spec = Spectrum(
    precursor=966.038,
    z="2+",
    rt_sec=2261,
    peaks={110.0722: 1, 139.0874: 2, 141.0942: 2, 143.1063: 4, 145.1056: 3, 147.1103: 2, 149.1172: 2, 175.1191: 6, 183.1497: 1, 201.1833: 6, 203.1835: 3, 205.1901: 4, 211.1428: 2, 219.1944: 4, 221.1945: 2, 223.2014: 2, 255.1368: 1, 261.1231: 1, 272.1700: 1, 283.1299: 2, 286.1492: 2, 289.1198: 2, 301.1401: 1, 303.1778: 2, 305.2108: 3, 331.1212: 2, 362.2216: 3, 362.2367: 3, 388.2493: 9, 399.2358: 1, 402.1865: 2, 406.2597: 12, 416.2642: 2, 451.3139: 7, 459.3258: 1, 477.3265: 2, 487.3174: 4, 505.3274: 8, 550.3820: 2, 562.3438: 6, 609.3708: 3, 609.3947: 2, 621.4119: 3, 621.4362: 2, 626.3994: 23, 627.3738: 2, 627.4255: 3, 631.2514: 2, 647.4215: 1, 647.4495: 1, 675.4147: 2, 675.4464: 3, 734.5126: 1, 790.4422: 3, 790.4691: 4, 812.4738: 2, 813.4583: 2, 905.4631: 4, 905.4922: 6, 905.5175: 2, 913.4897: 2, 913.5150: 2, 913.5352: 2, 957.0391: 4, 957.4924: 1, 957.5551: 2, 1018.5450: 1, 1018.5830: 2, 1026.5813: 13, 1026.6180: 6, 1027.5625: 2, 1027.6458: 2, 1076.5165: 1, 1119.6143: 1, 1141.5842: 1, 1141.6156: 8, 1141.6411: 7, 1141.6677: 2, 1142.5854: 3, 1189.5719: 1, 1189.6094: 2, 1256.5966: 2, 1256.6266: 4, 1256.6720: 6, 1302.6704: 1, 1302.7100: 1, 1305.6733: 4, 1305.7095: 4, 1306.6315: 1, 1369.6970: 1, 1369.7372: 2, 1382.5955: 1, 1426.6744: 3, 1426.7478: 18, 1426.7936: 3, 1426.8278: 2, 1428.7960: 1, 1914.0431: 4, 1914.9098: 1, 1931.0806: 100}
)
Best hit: [+304.2054]-TVGIDDLTGEPLIQR, probability 99%
Molecular formula: C77[13C]7H143N22[15N]O28 | Bond coverage: 12 of 14 | Source protein: GTP:AMP phosphotransferase AK3, mitochondrial (AK3, A0ABI7WSE2) | Taxon: Felis catus | Precursor neutral mass: 1930.061 Da
Assignments:
| m/z | ion |
|---|---|
| 1931.0806 | precursor |
| 626.3994 | y5 |
| 1426.7478 | y13 |
| 1026.5813 | y9 |
| 406.2597 | b1 |
| 1141.6156 | y10 |
| 505.3274 | b2 |
| 175.1191 | y1 |
| 562.3438 | b3 |
| 905.4922 | b6 |
| 1305.6733 | b10 |
| 1256.6266 | y11 |
| 790.4691 | b5 |
| 487.3174 | b2-H2O |
| 957.0391 | precursor-H2O++ |
| 305.2108 | whole tag |
| 609.3708 | y5-NH3 |
| 675.4464 | b4 |
| 812.4738 | y7 |
| 477.3265 | a2 |
| 913.5150 | y8 |
| 1018.5830 | b7 |
| 303.1778 | y2 |
| 1369.7372 | y12 |
| 286.1492 | y2-NH3 |
| 416.2642 | y3 |
| 399.2358 | y3-NH3 |
| 1119.6143 | b8 |

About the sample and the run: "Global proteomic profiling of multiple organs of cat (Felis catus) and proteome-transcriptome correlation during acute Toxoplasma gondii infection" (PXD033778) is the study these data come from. Sample organism: Felis catus. The protease used was trypsin. The measurements were made on TripleTOF 5600.